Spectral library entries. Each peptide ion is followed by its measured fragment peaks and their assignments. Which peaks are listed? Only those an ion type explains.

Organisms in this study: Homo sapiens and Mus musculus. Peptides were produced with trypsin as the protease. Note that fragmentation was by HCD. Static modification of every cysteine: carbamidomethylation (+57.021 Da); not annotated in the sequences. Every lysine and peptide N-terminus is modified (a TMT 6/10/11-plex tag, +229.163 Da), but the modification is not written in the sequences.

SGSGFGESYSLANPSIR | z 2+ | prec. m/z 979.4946
136.075 61 imm. Y
158.092 60 y1-NH3
173.128 61 internal SL-CO
175.119 551 y1
185.092 97 internal PS
201.124 52 internal SL
230.170 999 intact tag
271.177 99 y2-NH3
289.208 161 a1
317.202 224 b1
374.222 97 b2
433.262 77 a3
455.262 256 y4-NH3
461.255 118 b3
472.287 262 y4
518.277 196 b4
569.305 133 y5-NH3
586.330 69 y5
637.351 176 a5
657.369 88 y6
665.344 136 b5
722.368 95 b6
823.410 68 a7
851.409 188 b7
857.481 72 y8
920.429 63 b8-H2O
938.438 111 b8
970.989 289 p-NH3++
1101.493 73 b9
1107.578 134 y10
1170.525 73 b10-H2O
1171.538 104 b10-H2O 13C
1188.536 135 b10
1189.538 142 b10 13C
1301.620 57 b11
1302.629 78 b11 13C
1372.654 77 b12
1373.660 124 b12 13C
How sure: secure

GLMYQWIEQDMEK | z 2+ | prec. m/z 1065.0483
136.075 24 imm. Y
159.091 34 imm. W
230.170 999 intact tag
259.196 98 a1
287.191 432 b1
292.128 63 internal YQ
355.124 35 internal EQD-H2O
372.280 393 a2
373.135 31 internal EQD
376.275 485 y1
400.275 670 b2
423.170 31 internal MYQ
478.209 30 internal YQW
503.320 181 a3
505.318 167 y2
531.315 663 b3
636.358 428 y3
666.384 190 a4
694.378 361 b4
751.383 129 y4
794.441 171 a5
822.435 546 b5
861.426 25 y5-H2O
862.420 54 y5-NH3
879.443 149 y5
990.473 44 y6-H2O
991.478 45 y6-H2O 13C
1056.538 37 p-NH3++
1057.031 53 p-NH3++ 13C
1250.640 52 b8
1251.644 77 b8 13C
1307.645 82 y8
1308.648 114 y8 13C
1418.686 34 y9-NH3
1493.728 38 b10
How sure: secure

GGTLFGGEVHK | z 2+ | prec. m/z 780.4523
110.071 92 imm. H
230.169 999 intact tag
259.196 34 a1
287.191 65 b1
316.219 40 a2
344.211 91 b2
376.275 504 y1
417.264 118 a3
445.260 282 b3
513.335 383 y2
530.349 151 a4
558.345 260 b4
612.403 130 y3
677.416 55 a5
705.410 122 b5
762.429 144 b6
771.445 44 p-H2O++
798.463 49 y5
819.452 118 b7
855.484 151 y6
920.501 185 a8
948.495 455 b8
1002.554 122 y7
1019.568 64 a9
1047.563 228 b9
1184.622 92 b10
How sure: secure